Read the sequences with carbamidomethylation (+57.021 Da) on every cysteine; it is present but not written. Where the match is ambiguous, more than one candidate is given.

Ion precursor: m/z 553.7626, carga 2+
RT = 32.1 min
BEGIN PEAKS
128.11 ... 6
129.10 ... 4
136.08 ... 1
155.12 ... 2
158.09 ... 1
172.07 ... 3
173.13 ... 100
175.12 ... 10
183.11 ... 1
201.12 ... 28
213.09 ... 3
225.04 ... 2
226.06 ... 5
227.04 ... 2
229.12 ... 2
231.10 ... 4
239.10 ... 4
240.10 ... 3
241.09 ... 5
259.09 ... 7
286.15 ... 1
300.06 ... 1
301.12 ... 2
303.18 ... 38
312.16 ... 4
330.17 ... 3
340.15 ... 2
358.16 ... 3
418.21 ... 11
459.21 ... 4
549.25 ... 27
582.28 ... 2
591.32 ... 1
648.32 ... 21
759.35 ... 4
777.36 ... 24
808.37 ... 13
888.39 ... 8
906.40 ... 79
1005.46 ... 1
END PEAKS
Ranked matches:
1. TVEEVMDGAR: 99%
Chemical formula: C44H75N13O18S | Intensity explained: 87% | Bonds covered: 8 of 9 | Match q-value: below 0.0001 | Stretches of unproven order: G8-A9
Assigned peaks: 175.12 -> y1 | 303.18 -> y3 | 418.21 -> y4 | 549.25 -> y5 | 648.32 -> y6 | 777.36 -> y7 | 906.40 -> y8 | 1005.46 -> y9 | 201.12 -> b2 | 330.17 -> b3 | 459.21 -> b4 | 158.09 -> y1-NH3 | 286.15 -> y3-NH3 | 759.35 -> y7-H2O | 888.39 -> y8-H2O | 183.11 -> b2-H2O | 312.16 -> b3-H2O | 173.13 -> a2 | 229.12 -> VE internal | 231.10 -> EE-CO internal | 259.09 -> EE internal | 340.15 -> VEE-H2O internal | 358.16 -> VEE internal

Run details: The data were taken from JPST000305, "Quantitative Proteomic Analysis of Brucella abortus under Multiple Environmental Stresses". The sample is from Brucella abortus. Recorded for this sample: strain: 104-M; material: cells. Protein cleavage by trypsin. Acquisition instrument: Q Exactive.